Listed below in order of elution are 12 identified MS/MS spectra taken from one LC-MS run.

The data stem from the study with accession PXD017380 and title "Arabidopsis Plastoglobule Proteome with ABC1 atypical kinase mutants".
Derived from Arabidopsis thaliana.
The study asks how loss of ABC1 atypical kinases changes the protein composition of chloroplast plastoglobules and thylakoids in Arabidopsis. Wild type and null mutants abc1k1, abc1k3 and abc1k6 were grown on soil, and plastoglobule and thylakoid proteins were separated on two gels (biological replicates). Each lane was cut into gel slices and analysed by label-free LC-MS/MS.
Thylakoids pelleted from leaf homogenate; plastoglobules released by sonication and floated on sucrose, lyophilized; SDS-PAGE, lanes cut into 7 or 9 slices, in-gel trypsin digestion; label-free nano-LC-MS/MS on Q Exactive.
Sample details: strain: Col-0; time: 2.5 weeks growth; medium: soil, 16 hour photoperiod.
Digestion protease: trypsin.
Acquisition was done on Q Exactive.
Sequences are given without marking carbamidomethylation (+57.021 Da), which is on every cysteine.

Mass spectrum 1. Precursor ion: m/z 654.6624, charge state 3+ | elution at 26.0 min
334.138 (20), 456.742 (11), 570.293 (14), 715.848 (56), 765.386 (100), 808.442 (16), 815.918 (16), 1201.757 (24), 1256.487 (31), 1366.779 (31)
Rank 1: DAFVVYQGHHGDKAVYR
Confidence in the match: high, 90%
Intensity explained: 64% | Cleavages seen: 5 of 16
Explained peaks: 808.442 (y7) | 570.293 (y10++) | 715.848 (y12++) | 765.386 (y13++) | 334.138 (b3)

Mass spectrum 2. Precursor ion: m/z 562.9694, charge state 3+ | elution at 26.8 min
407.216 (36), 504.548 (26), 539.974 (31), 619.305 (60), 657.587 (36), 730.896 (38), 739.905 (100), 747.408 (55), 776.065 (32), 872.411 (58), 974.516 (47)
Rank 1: AHEVYLQVKSEVER
Confidence in the match: high, 90%
Intensity explained: 58% | Cleavages seen: 4 of 13
Explained peaks: 619.305 (y5) | 747.408 (y6) | 974.516 (y8) | 739.905 (y12++) | 730.896 (y12-H2O++)

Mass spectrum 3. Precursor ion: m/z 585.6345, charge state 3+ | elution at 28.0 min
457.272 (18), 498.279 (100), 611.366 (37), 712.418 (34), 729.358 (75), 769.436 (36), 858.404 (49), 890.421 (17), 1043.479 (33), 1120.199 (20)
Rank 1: IRNNLTGQEFNSYAK
Confidence in the match: high, 90%
Intensity explained: 87% | Cleavages seen: 6 of 14 | Species: Arabidopsis thaliana
Explained peaks: 729.358 (y6) | 858.404 (y7) | 1043.479 (y9) | 498.279 (b4) | 611.366 (b5) | 712.418 (b6) | 769.436 (b7)

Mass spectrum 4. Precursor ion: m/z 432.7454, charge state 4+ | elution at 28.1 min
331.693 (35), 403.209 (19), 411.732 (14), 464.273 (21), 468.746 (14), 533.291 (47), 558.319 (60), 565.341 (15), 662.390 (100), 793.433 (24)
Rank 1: IQDQKPPKMPTGFIK
Confidence in the match: high, 90%
Intensity explained: 67% | Cleavages seen: 4 of 14
Explained peaks: 565.341 (y5) | 662.390 (y6) | 331.693 (y6++) | 793.433 (y7) | 558.319 (y10++)

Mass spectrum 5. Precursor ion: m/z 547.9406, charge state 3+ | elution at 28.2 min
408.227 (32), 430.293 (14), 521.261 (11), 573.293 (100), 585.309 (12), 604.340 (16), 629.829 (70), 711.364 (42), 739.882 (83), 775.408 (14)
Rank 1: YGYLSQDNVGDVRR
Confidence in the match: high, 90%
Intensity explained: 93% | Cleavages seen: 6 of 13
Explained peaks: 430.293 (y3) | 408.227 (y7++) | 573.293 (y10++) | 629.829 (y11++) | 711.364 (y12++) | 739.882 (y13++) | 585.309 (y5-NH3) | 521.261 (y9-NH3++)

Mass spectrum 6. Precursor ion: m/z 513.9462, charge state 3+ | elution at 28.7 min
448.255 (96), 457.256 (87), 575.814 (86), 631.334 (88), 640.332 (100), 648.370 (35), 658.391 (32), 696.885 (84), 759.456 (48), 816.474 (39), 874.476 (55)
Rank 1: FLEYLDKDRVNK
Confidence in the match: high, 90%
Intensity explained: 62% | Cleavages seen: 5 of 11
Explained peaks: 759.456 (y6) | 874.476 (y7) | 575.814 (y9++) | 696.885 (y11++) | 640.332 (b10++) | 631.334 (b10-H2O++)

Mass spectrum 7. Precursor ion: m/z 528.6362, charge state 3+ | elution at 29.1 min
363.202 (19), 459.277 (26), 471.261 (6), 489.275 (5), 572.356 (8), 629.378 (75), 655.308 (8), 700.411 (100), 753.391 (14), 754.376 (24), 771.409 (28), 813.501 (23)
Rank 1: QATKDAGVIAGLNVAR
Confidence in the match: high, 90%
Intensity explained: 83% | Cleavages seen: 4 of 15
Explained peaks: 572.356 (y5) | 629.378 (y6) | 700.411 (y7) | 813.501 (y8) | 771.409 (b8) | 655.308 (b7-NH3) | 753.391 (b8-H2O) | 754.376 (b8-NH3)

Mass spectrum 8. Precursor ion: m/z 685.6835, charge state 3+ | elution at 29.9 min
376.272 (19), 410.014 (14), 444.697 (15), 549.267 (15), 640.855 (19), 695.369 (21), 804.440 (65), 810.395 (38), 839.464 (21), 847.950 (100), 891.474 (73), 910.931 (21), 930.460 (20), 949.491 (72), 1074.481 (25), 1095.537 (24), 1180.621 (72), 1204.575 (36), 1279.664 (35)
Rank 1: ASDSSGGTLVEIKDFGDTKK
Confidence in the match: high, 90%
Intensity explained: 57% | Cleavages seen: 7 of 19
Explained peaks: 695.369 (y6) | 810.395 (y7) | 1180.621 (y10) | 1279.664 (y11) | 804.440 (y15++) | 847.950 (y16++) | 891.474 (y17++)

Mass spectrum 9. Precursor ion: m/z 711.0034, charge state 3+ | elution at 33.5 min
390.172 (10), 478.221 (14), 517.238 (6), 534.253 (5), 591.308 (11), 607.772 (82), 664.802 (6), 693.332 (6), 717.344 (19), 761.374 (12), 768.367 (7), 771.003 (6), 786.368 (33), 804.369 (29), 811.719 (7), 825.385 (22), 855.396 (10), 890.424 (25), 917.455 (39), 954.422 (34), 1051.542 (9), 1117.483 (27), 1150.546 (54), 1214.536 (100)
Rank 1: DKSADSLSIPYESM(ox)LSSER
Confidence in the match: high, 90%
Intensity explained: 88% | Cleavages seen: 8 of 18
Explained peaks: 478.221 (y4) | 591.308 (y5) | 825.385 (y7) | 954.422 (y8) | 1117.483 (y9) | 1214.536 (y10) | 607.772 (y10++) | 717.344 (b7) | 804.369 (b8) | 917.455 (b9) | 761.374 (y7-CH4SO) | 890.424 (y8-CH4SO) | 1150.546 (y10-CH4SO) | 786.368 (b8-H2O)

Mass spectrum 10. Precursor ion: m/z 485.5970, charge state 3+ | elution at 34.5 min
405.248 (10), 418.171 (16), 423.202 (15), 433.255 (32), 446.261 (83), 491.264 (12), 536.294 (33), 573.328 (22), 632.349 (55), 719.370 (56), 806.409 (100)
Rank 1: MKYLISSWGIEK
Confidence in the match: very high, 99%
Intensity explained: 85% | Cleavages seen: 6 of 11
Explained peaks: 446.261 (y4) | 632.349 (y5) | 719.370 (y6) | 806.409 (y7) | 423.202 (b3) | 536.294 (b4) | 405.248 (internal-KYL) | 418.171 (internal-SSWG)

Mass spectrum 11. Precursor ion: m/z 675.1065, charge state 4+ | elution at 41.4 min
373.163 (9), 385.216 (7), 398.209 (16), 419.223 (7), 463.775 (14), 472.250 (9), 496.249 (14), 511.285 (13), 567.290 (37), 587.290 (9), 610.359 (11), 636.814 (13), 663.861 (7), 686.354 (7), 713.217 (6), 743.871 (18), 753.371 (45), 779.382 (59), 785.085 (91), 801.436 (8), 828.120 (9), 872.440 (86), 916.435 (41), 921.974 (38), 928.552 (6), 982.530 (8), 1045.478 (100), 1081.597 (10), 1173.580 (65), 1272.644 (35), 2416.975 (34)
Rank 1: DTKPGDKLVSVADVVKEYWATYGR
Confidence in the match: very high, 99%
Intensity explained: 81% | Cleavages seen: 13 of 23
Explained peaks: 496.249 (y4) | 567.290 (y5) | 753.371 (y6) | 916.435 (y7) | 1045.478 (y8) | 1173.580 (y9) | 587.290 (y9++) | 1272.644 (y10) | 686.354 (y11++) | 743.871 (y12++) | 779.382 (y13++) | 872.440 (y15++) | 921.974 (y16++) | 785.085 (y21+++) | 663.861 (b13++) | 419.223 (b8-H2O++) | 610.359 (internal-PGDKLV)

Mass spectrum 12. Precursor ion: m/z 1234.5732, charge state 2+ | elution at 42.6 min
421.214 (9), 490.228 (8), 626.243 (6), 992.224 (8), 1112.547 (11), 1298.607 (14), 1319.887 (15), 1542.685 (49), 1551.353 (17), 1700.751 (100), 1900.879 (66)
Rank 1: SGYLFSLSADEADSLSEYNFPR
Confidence in the match: high, 90%
Intensity explained: 82% | Cleavages seen: 6 of 21
Explained peaks: 1112.547 (y9) | 1298.607 (y11) | 1542.685 (y13) | 1700.751 (y15) | 1900.879 (y17) | 421.214 (b4)